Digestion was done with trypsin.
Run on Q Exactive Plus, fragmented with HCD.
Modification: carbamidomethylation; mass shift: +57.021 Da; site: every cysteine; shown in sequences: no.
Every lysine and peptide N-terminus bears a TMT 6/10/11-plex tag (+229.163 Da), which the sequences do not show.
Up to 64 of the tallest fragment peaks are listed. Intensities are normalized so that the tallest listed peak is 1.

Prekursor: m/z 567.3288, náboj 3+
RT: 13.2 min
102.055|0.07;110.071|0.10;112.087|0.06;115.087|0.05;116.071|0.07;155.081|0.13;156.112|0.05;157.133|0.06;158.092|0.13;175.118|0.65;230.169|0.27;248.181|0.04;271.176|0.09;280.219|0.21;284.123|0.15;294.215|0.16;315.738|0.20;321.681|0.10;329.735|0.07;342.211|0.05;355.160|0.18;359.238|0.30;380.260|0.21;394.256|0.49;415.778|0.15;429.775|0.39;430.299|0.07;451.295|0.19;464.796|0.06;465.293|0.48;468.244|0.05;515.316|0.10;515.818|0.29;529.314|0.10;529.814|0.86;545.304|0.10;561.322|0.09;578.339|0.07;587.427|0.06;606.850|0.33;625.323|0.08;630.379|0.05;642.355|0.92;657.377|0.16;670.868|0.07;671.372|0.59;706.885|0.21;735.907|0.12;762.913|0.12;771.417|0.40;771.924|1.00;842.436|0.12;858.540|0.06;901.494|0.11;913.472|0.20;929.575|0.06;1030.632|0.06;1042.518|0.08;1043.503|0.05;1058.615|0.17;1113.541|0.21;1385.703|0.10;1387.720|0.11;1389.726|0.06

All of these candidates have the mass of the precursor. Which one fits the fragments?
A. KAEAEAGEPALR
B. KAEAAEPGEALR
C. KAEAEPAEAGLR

Option B. Count of matched b and y ions: 18 for A, 23 for B and 14 for C.

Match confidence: almost certain, 99%
Fragment matches:
imm(E)	102.06
imm(R-NH3)	112.09
internal-PG	155.08
y1-NH3	158.09
y1	175.12
intact tag	230.17
y2-NH3	271.18
internal-EPG	284.12
b1++	294.22
y6++	321.68
b2++	329.74
y3-NH3	342.21
internal-AEPG	355.16
y3	359.24
b3++	394.26
b4++	429.78
b5++	465.29
internal-PGEAL	468.24
b6++	529.81
y5	545.30
p-H2O+++	561.32
b7++	578.34
b1	587.43
b8++	606.85
y6-NH3	625.32
y6	642.36
b9++	671.37
b10++	706.89
y8	842.44
b4	858.54
y9	913.47
b5	929.58
a6	1030.63
y10	1042.52
b6	1058.62
y11	1113.54